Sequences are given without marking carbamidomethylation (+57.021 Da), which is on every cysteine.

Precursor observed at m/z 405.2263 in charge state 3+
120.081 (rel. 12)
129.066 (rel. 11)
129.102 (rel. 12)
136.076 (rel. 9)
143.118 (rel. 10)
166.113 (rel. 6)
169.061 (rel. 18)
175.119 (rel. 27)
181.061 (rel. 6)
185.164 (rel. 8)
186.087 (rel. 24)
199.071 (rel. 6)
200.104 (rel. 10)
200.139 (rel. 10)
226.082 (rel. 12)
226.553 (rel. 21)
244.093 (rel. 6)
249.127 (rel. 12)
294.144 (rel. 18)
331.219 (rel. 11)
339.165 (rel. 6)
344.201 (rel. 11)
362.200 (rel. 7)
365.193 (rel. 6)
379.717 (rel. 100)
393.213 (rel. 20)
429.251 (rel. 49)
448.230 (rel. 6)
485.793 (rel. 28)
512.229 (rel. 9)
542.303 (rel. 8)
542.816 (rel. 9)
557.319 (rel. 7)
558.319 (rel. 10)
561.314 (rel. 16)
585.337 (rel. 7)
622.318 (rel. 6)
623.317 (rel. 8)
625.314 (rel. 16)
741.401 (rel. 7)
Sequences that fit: {"ENLVAQVERR": "99%"}
Elemental formula: C50H88N18O17
Error: -0.3 ppm
Intensity explained: 50%
Bonds covered: 7 of 9
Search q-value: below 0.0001
Protein match: Small ribosomal subunit protein uS4 (rpsD, H9UD70)
Observed mass: 1212.657 Da
Stretches of unproven order: Q6-E8
Identified fragments: y6++ at 379.72, y7++ at 429.25, y8++ at 485.79, y1+ at 175.12, b2-H2O+ at 226.08, y5++ at 344.20, y2+ at 331.22, int AQ at 200.10, y9++ at 542.82, y4-NH3+ at 542.30, y6-NH3+ at 741.40, b2+ at 244.09, y2++ at 166.11, b3-H2O+ at 339.17

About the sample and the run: The origin of the sample is Fervidobacterium pennivorans DSM 9078. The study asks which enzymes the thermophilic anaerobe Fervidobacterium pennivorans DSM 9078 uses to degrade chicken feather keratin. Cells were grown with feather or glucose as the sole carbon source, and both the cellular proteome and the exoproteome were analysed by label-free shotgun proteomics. Conditions of this sample: strain: DSM 9078; genome: CP003260. The protein sample was treated with trypsin for digestion. The peptides were measured on Orbitrap Exploris 480.